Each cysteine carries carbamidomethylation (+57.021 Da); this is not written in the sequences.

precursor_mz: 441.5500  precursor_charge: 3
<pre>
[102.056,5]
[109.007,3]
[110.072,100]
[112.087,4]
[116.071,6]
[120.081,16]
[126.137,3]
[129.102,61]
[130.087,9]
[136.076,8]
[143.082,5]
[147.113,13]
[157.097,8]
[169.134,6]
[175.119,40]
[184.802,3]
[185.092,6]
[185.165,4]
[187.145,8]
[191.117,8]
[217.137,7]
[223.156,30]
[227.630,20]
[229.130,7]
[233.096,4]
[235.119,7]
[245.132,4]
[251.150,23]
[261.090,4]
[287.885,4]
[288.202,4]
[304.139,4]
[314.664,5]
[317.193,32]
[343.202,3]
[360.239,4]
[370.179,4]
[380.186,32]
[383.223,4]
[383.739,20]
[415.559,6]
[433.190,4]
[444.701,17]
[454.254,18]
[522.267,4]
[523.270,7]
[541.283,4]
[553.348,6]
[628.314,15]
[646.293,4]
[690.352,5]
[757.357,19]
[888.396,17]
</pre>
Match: SPHIMESSHAAR
Posterior probability: 0.90
Modifications: none; Molecular formula: C54H87N19O18S; Calculated monoisotopic mass: 1321.6197 Da; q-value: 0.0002; Protein: Protein SERAC1 (SERAC1, Q96JX3); Location: 350-361; Protein's organism: Homo sapiens; Precursor neutral mass: 1321.628 Da; Order not shown by the fragments: S1-P2, H3-I4
What each peak is:
imm. E: 102.056
imm. H: 110.072
imm. R-NH3: 112.087
internal AA: 143.082
a2: 157.097
y1: 175.119
b2: 185.092
internal IM-CO: 217.137
internal HI-CO: 223.156
y4++: 227.630
y2-NH3: 229.130
internal ME-CO: 233.096
internal PH: 235.119
internal IM: 245.132
internal HI: 251.150
internal ME: 261.090
b3-H2O: 304.139
y6++: 314.664
y3: 317.193
y7-H2O++: 370.179
y10+++: 380.186
y8++: 444.701
y4: 454.254
y5-H2O: 523.270
y5: 541.283
y6: 628.314
y7: 757.357
y8: 888.396

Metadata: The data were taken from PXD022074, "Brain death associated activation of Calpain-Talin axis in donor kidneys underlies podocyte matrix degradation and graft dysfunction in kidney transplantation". Species of origin: Homo sapiens. Experimental condition: run type: fraction series; material: kidney cortex biopsy, pooled; fraction: gel slice 11. Protease: trypsin. Acquired on Q Exactive HF.